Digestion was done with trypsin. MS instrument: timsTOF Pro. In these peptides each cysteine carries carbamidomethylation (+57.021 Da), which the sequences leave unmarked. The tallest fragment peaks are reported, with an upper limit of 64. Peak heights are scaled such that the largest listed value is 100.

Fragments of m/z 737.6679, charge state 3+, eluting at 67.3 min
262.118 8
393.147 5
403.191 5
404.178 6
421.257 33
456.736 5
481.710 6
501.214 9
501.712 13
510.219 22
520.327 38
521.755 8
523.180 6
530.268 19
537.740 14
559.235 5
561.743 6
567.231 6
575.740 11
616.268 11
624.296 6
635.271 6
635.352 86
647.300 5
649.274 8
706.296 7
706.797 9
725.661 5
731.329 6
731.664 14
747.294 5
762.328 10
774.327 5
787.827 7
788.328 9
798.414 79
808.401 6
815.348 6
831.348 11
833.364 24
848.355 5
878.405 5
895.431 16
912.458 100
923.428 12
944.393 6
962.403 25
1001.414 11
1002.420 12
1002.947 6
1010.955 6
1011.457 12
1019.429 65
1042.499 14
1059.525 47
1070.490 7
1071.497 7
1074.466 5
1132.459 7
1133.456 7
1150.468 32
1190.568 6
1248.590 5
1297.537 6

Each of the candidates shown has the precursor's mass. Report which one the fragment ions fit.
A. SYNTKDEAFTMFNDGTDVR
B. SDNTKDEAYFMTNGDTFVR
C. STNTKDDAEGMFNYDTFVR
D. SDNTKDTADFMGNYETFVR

Answer: C (STNTKDDAEGMFNYDTFVR).

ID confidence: 90%
Assignments: [(404.178, "b4"), (421.257, "y3"), (481.710, "b9^2+"), (501.214, "b10-H2O^2+"), (510.219, "b10^2+"), (567.231, "b11-NH3^2+"), (575.740, "b11^2+"), (647.300, "b6"), (649.274, "b12^2+"), (706.296, "b13^2+"), (706.797, "b13^2+ M+1"), (731.664, "precursor-H2O^3+"), (762.328, "b7"), (774.327, "y13-NH3^2+"), (787.827, "b14^2+"), (788.328, "b14^2+ M+1"), (815.348, "b8-H2O"), (831.348, "y14-H2O^2+"), (833.364, "b8"), (944.393, "b9-H2O"), (962.403, "b9"), (1001.414, "b10-H2O"), (1002.420, "b10-H2O M+1"), (1002.947, "y17-H2O^2+"), (1019.429, "b10"), (1132.459, "b11-H2O"), (1133.456, "b11-H2O M+1"), (1150.468, "b11"), (1297.537, "b12")]